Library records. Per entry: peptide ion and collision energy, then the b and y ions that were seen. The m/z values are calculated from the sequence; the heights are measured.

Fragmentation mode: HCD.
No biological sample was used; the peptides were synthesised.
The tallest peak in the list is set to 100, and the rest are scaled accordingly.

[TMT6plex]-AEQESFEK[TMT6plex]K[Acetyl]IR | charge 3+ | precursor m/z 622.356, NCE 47
175.119 100 y1
288.203 15 y2
301.207 60 b1
408.287 10 y4^2
430.250 91 b2
458.309 10 y3
558.308 65 b3
589.858 9 y7^2
687.351 48 b4
704.380 10 b8^2
774.383 33 b5
815.566 9 y4
921.452 10 b6
1050.494 11 b7
1178.709 8 y7

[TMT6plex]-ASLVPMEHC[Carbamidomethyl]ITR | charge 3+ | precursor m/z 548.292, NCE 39
175.119 13 y1
276.167 6 y2
301.207 7 b1
343.674 15 y5^2
388.239 47 b2
389.251 14 y3
408.195 1 y6^2
473.715 6 y7^2
501.323 100 b3
522.242 13 y8^2
549.281 30 y4
600.392 70 b4
686.340 30 y5
697.445 1 b5
815.383 21 y6
828.485 3 b6
946.423 15 y7
957.528 4 b7
1043.476 25 y8

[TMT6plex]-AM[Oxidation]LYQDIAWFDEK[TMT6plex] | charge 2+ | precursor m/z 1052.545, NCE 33
301.207 35 b1
376.276 46 y1
448.243 19 b2
505.318 100 y2
561.327 15 b3
620.345 23 y3
724.390 12 b4
767.414 31 y4
852.449 8 b5
953.493 27 y5
967.476 23 b6
1024.530 35 y6
1080.560 12 b7
1137.614 23 y7
1151.597 12 b8
1252.641 8 y8
1380.700 8 y9
1543.763 8 y10

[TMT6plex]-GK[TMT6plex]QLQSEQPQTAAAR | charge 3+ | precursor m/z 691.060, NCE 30
175.119 15 y1
317.193 3 y3
322.728 4 b2^2
357.698 9 y7^2
386.758 11 b3^2
388.230 4 y4
443.300 30 b4^2
489.278 3 y5
507.329 42 b5^2
550.845 16 b6^2
615.366 38 b7^2
679.396 100 b8^2
714.389 55 y7
791.951 6 b10^2
842.448 16 y8
877.994 5 b12^2
913.512 10 b13^2
949.031 10 b14^2
971.490 5 y9
1058.522 10 y10
1186.581 6 y11
1357.784 3 b8

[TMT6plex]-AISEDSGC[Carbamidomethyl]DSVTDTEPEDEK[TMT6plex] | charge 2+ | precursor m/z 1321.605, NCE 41
301.207 100 b1
376.276 45 y1
414.291 51 b2
501.323 23 b3
505.318 76 y2
620.345 25 y3
630.366 18 b4
745.393 67 b5
749.388 5 y4
832.425 8 b6
846.441 74 y5
889.446 9 b7
975.483 7 y6
1049.477 4 b8
1076.531 12 y7
1164.504 23 b9
1251.536 9 b10